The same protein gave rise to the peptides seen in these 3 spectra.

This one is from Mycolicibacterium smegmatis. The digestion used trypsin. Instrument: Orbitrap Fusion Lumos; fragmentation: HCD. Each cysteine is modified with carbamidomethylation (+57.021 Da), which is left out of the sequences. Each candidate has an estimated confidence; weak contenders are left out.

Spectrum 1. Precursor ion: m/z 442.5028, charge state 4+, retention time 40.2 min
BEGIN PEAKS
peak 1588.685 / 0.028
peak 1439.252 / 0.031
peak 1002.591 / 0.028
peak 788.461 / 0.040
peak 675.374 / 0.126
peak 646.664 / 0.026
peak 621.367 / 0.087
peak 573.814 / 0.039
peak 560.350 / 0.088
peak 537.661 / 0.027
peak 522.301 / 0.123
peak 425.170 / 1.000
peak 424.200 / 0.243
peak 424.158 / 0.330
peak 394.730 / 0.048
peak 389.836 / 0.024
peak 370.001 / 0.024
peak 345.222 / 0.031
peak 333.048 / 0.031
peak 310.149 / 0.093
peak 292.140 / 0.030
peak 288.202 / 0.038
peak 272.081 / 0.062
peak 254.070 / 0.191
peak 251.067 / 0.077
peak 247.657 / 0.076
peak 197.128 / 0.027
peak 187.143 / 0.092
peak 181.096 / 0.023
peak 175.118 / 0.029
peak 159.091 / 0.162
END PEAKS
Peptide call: ATHIVVWATLDKSLGR - near certain
Peak annotations: {"W immonium": 159.091, "y1": 175.118, "b3-18": 292.140, "b3": 310.149, "y3": 345.222, "y7^2": 394.730, "b5": 522.301, "y5": 560.350, "y10^2": 573.814, "b6": 621.367, "y6": 675.374, "y7": 788.461}

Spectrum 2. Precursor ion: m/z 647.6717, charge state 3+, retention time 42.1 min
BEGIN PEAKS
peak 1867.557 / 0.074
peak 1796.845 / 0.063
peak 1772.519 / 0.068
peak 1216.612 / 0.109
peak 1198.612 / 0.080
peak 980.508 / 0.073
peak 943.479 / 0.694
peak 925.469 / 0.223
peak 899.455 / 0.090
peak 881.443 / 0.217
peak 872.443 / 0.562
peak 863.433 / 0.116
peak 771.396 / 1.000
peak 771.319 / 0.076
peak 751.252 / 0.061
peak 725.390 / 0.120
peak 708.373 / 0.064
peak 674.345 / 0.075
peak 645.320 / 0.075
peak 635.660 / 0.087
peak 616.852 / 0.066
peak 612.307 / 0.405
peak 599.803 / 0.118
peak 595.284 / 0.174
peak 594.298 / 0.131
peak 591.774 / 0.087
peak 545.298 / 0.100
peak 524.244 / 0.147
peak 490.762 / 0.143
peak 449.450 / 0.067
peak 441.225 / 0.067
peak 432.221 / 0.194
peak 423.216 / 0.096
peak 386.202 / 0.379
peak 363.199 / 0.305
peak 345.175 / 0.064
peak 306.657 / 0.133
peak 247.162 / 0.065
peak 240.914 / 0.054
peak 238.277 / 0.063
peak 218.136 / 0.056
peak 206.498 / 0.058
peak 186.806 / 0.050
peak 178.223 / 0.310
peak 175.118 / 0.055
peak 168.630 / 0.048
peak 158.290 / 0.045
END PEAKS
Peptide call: QGLGNAAISSVATPEQLER - near certain
Peak annotations: {"y1": 175.118, "internal-SSVA": 345.175, "y6^2": 386.202, "b6-17": 524.244, "y4": 545.298, "b7-18": 594.298, "b7-17": 595.284, "y11-18^2": 599.803, "b7": 612.307, "y5": 674.345, "b8": 725.390, "y6": 771.396, "y7": 872.443, "b10-18": 881.443, "b10": 899.455, "y8-18": 925.469, "y8": 943.479, "b11-18": 980.508, "y11": 1216.612}

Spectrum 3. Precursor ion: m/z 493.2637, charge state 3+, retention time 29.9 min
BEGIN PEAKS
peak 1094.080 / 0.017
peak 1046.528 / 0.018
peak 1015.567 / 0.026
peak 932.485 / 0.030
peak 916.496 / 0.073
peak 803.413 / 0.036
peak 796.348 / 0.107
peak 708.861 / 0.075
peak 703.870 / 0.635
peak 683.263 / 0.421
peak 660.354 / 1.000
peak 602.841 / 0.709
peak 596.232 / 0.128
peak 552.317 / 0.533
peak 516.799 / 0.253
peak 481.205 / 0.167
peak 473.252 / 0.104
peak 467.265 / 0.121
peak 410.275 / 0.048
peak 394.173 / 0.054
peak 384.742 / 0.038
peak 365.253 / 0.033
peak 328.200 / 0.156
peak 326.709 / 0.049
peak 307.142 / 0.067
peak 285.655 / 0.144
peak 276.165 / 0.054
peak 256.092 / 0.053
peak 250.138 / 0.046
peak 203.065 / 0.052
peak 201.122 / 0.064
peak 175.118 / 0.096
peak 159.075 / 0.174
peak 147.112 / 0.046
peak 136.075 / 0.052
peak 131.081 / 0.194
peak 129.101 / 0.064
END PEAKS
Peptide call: ASDTAVIRFENVR - near certain
Peak annotations: {"a2": 131.081, "b2": 159.075, "y1": 175.118, "internal-SD": 203.065, "b3-18": 256.092, "y7^2": 467.265, "y8^2": 516.799, "y9^2": 552.317, "y10^2": 602.841, "y11^2": 660.354, "y12^2": 703.870, "y6-17": 803.413, "y7-17": 916.496, "y8-17": 1015.567}
Likely also present: CLKAPILSDSSCK [z=3] - y1 147.112, y2 307.142, y3 394.173, b4 473.252, y4 481.205, y5 596.232, y6 683.263, y7 796.348

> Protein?
Acyl-CoA dehydrogenase (fadE23, I7G5N6).

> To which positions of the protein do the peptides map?
QGLGNAAISSVATPEQLER (109-127), ATHIVVWATLDKSLGR (176-191), ASDTAVIRFENVR (219-231).

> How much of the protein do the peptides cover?
Coverage: 48 of 406 residues, 12%.